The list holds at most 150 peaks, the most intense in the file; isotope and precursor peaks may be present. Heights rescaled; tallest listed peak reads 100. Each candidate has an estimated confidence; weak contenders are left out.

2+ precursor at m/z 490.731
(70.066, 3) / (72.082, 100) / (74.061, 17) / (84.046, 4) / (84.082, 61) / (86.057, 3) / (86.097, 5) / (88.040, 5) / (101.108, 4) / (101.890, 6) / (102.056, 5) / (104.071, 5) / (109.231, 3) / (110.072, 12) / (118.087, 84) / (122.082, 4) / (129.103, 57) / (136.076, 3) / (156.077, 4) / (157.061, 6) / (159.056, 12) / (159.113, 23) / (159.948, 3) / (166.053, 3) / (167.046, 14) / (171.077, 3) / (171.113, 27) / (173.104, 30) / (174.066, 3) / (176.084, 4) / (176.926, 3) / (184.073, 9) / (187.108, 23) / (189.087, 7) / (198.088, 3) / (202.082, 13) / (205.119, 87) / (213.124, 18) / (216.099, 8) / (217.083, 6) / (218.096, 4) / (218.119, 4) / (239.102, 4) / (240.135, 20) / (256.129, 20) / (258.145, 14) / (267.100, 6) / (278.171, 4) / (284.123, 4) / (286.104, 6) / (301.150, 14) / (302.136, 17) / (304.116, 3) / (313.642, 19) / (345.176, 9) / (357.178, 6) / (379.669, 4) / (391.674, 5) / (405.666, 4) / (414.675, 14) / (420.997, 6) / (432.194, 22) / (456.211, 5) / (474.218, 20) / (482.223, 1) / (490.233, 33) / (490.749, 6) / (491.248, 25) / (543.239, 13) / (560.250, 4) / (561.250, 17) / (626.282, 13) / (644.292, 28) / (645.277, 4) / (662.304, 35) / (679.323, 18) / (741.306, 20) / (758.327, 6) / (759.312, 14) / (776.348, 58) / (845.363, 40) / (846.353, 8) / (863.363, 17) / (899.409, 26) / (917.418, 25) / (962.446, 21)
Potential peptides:
- KESESTNSV	confident
Intensity explained: 60%
Bond coverage: 7 of 8
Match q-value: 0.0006
Protein match: Transient receptor potential cation channel subfamily M member 7 (TRPM7, Q96QT4)
Observed mass: 979.447 Da
Stretches of unproven order: K1-E2
Peaks accounted for:
72.082,immonium V
74.061,immonium T
84.046,immonium E-H2O
84.082,immonium K-NH3
101.108,a1
102.056,immonium E
118.087,y1
171.077,ST-H2O internal
184.073,NS-H2O internal
187.108,y2-H2O
189.087,ST internal
198.088,TN-H2O internal
202.082,NS internal
205.119,y2
216.099,TN internal
217.083,ES internal
240.135,b2-H2O
258.145,b2
286.104,SES-H2O internal
301.150,y3-H2O
302.136,y3-NH3
304.116,SES internal
345.176,b3
379.669,b7-H2O++
432.194,b8++
456.211,b4-H2O
474.218,b4
482.223,p-NH3++
543.239,b5-H2O
561.250,b5
644.292,b6-H2O
645.277,b6-NH3
662.304,b6
758.327,b7-H2O
759.312,b7-NH3
776.348,b7
845.363,b8-H2O
846.353,b8-NH3
863.363,b8

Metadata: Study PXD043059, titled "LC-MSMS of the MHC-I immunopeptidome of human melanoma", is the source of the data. Biological source: Homo sapiens. Sample details: extract: MHC class I immunoprecipitated peptides. Digestion: none; peptides measured without protease treatment. Spectrometer: orbitrap.